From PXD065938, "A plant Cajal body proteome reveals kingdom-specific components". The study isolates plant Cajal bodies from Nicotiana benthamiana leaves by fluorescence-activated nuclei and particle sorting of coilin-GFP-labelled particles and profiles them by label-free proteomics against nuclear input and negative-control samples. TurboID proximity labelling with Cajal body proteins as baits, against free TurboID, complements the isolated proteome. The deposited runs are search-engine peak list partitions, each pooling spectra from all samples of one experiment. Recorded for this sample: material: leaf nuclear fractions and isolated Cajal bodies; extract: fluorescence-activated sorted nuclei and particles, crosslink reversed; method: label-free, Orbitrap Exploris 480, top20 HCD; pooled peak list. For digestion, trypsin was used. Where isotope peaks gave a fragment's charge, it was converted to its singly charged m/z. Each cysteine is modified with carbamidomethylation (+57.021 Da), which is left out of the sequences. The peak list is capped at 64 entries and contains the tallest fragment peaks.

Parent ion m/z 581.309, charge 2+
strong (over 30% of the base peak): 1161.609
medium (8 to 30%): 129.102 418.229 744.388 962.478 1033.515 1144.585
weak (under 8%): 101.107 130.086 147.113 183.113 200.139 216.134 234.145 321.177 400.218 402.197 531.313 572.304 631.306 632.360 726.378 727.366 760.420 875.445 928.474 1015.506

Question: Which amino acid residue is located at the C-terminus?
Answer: Lysine (K)

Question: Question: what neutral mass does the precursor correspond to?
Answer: 1160.603 Da, i.e. (m/z − 1.00728) × 2.

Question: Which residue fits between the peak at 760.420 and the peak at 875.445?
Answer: For a gap of 115.025, the match is aspartate (D), with residue mass 115.027.

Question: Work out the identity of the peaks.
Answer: 101.107 = a1 | 129.102 = y1-H2O | 130.086 = y1-NH3 | 147.113 = y1 | 183.113 = b2-NH3 | 200.139 = b2 | 216.134 = y2-H2O | 234.145 = y2 | 321.177 = y3 | 400.218 = y4-H2O | 402.197 = b4 | 418.229 = y4 | 531.313 = y5 | 572.304 = p-H2O++ | 631.306 = b6 | 632.360 = y6 | 726.378 = b7-H2O | 727.366 = b7-NH3 | 744.388 = b7 | 760.420 = y7 | 875.445 = y8 | 928.474 = b9 | 962.478 = y9 | 1015.506 = b10 | 1033.515 = y10 | 1161.609 = p

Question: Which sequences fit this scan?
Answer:
  KASDQTLPSSK (prob. 99%)

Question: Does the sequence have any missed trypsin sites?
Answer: Missed cleavages: 1; C-terminal to K1.